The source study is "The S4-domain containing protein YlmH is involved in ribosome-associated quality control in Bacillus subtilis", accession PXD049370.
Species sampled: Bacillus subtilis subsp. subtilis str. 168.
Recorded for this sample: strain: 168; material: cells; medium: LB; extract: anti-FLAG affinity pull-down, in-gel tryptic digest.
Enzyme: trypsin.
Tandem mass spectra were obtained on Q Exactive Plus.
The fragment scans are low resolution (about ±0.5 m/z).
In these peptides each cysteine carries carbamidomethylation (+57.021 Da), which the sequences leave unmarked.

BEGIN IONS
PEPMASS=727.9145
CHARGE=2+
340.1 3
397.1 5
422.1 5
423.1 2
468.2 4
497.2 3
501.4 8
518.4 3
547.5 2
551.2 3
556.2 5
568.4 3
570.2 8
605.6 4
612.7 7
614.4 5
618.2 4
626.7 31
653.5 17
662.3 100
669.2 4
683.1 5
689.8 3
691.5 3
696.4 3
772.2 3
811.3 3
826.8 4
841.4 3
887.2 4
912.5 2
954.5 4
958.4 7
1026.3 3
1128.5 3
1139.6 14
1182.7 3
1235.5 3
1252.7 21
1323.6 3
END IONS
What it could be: {"VINGIADQTNLLAL": "99%"}
PTMs: none | Chemical formula: C64H111N17O21 | Calculated mass: 1453.8140 Da | Mass error: +0.3 ppm | Backbone bonds with an ion: 10 of 13 | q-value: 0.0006 | Precursor neutral mass: 1453.814 Da
Peak labels:
772.2  y7
887.2  y8
958.4  y9
1128.5  y11
497.2  b5
568.4  b6
683.1  b7
811.3  b8
912.5  b9
1026.3  b10
1139.6  b11
1252.7  b12
1323.6  b13
551.2  b6-NH3
1235.5  b12-NH3